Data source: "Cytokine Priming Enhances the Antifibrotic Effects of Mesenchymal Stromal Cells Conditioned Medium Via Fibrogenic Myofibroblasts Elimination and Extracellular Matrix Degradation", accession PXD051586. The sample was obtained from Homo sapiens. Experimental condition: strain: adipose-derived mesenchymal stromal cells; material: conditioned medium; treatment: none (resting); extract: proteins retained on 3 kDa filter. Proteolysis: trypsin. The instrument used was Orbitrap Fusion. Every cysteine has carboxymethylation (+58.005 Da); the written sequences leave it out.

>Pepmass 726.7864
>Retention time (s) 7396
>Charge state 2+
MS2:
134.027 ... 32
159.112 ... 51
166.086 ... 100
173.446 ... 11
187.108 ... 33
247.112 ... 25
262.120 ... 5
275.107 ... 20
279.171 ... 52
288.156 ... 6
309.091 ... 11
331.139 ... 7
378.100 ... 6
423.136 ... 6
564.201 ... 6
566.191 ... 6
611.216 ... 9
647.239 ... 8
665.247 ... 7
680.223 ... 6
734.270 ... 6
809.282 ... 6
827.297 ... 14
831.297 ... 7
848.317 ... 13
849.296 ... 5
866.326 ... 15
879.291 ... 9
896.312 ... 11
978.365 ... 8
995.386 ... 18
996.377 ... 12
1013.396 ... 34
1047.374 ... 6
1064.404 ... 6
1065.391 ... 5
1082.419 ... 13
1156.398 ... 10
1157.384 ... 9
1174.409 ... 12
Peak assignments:
m/z 166.086: y1
m/z 279.171: y2
m/z 187.108: b2
m/z 288.156: b3
m/z 564.201: b5
m/z 665.247: b6
m/z 866.326: b8
m/z 1013.396: b9
m/z 1174.409: b10
m/z 647.239: b6-H2O
m/z 734.270: b7-H2O
m/z 848.317: b8-H2O
m/z 849.296: b8-NH3
m/z 995.386: b9-H2O
m/z 996.377: b9-NH3
m/z 1156.398: b10-H2O
m/z 1157.384: b10-NH3
m/z 159.112: a2
m/z 247.112: internal CL-CO
m/z 262.120: internal NF
m/z 275.107: internal CL
m/z 309.091: internal FC
m/z 378.100: internal TDC
m/z 423.136: internal NFC
Candidates, best first:
1) SVTDCTSNFCLF | high
Modified residues: only the fixed ones
Elemental formula: C61H89N13O24S2
Theoretical neutral mass: 1451.5585 Da
Precursor mass error: -0.2 ppm
Backbone bonds with an ion: 8 of 11
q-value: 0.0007
Protein match: Serotransferrin (TF, Q29443)
Residues: 637-648
Species: Bos taurus
Specificity: one end was not made by the enzyme